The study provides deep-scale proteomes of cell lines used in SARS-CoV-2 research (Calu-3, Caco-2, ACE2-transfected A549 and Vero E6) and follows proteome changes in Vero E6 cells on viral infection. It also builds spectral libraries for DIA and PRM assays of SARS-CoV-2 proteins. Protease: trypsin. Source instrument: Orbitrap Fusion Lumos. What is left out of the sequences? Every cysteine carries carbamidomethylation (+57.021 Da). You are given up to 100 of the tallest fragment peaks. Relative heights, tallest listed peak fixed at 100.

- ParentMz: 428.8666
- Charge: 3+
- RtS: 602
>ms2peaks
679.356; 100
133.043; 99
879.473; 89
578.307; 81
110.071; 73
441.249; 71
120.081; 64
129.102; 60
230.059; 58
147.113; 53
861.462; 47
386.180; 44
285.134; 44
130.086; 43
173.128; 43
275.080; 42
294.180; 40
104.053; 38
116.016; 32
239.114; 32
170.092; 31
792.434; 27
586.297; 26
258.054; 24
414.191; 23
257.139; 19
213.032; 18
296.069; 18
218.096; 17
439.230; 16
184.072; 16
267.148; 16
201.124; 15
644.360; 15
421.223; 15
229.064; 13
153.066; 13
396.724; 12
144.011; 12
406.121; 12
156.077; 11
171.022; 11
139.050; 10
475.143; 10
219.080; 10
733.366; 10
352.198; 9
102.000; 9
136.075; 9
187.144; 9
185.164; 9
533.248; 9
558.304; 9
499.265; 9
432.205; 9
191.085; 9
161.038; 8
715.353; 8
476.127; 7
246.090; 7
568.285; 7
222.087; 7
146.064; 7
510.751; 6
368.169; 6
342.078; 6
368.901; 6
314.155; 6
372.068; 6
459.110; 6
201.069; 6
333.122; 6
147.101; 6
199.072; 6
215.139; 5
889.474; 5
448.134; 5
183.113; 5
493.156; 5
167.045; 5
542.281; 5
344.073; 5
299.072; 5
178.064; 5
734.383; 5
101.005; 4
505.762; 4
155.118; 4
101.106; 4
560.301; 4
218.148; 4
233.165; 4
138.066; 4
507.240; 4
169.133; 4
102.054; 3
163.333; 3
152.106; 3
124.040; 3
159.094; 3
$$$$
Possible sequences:
  CNMSLTHFFK | near certain, 99%
Elemental formula: C57H85N15O15S2 | Calculated mass: 1283.5791 Da | Precursor error: -0.9 ppm | Cleavages seen: 8 of 9 | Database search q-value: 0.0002
Fragment assignments:
| m/z | ion |
|---|---|
| 147.11 | y1 |
| 294.18 | y2 |
| 441.25 | y3 |
| 578.31 | y4 |
| 679.36 | y5 |
| 792.43 | y6 |
| 396.72 | y6^2+ |
| 879.47 | y7 |
| 505.76 | y8^2+ |
| 275.08 | b2 |
| 406.12 | b3 |
| 493.16 | b4 |
| 129.10 | y1-18 |
| 130.09 | y1-17 |
| 560.30 | y4-18 |
| 861.46 | y7-18 |
| 258.05 | b2-17 |
| 475.14 | b4-18 |
| 476.13 | b4-17 |
| 133.04 | a1 |
| 173.13 | internal-SL-28 |
| 183.11 | internal-SL-18 |
| 187.14 | internal-LT-28 |
| 191.09 | internal-MS-28 |
| 201.07 | internal-MS-18 |
| 201.12 | internal-SL |
| 215.14 | internal-LT |
| 218.10 | internal-NM-28 |
| 219.08 | internal-MS |
| 239.11 | internal-TH |
| 246.09 | internal-NM |
| 257.14 | internal-HF-28 |
| 285.13 | internal-HF |
| 333.12 | internal-NMS |
| 352.20 | internal-LTH |
| 368.17 | internal-THF-18 |
| 386.18 | internal-THF |
| 432.21 | internal-HFF |
| 439.23 | internal-SLTH |
| 499.27 | internal-LTHF |
| 533.25 | internal-THFF |
| 101.11 | Imm-K |
| 104.05 | Imm-M |
| 110.07 | Imm-H |
| 120.08 | Imm-F |